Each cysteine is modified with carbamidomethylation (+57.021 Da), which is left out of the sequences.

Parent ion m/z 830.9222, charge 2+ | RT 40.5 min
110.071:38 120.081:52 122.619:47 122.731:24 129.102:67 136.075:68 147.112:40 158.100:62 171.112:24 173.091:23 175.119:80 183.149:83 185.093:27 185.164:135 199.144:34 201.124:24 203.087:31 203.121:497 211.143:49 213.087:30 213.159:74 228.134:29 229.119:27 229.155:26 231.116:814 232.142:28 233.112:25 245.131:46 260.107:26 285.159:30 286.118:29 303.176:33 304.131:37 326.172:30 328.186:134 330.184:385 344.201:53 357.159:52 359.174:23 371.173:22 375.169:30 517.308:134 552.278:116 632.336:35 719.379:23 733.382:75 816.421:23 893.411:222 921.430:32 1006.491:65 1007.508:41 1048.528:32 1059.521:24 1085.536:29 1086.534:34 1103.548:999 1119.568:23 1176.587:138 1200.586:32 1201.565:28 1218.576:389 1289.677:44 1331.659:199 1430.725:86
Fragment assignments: 175.119 y1 | 183.149 int(PI-CO) | 185.093 int(DP-CO) | 185.164 int(VI-CO) | 199.144 int(VV) | 201.124 int(ID-CO) | 203.121 a2 | 211.143 int(PI) | 213.087 int(DP) | 213.159 int(VI) | 229.119 int(ID) | 231.116 b2 | 232.142 y2 | 303.176 y3 | 326.172 int(IDP) | 328.186 int(VID) | 330.184 b3 | 357.159 int(ICT-H2O) | 371.173 int(PIC) | 375.169 int(ICT) | 517.308 y5 | 552.278 y10++ | 632.336 y6 | 733.382 y7 | 893.411 y8 | 1006.491 y9 | 1085.536 y10-H2O | 1086.534 y10-H2O iso1 | 1103.548 y10 | 1218.576 y11 | 1331.659 y12 | 1430.725 y13
ID: MVVIDPICTDTLAGR, probability 99%
Modifications: only the fixed ones | Precursor error: -1.5 ppm | Share of listed intensity explained: 80% | Backbone bonds with an ion: 12 of 14 | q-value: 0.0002

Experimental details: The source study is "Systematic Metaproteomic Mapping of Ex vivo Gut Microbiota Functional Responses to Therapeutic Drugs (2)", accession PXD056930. Sample conditions: organism: human gut metagenome; material: feces (ex vivo cultured gut microbiota). Peptides were generated by digestion with trypsin. Fragment spectra were generated by HCD and measured on Orbitrap Exploris 480.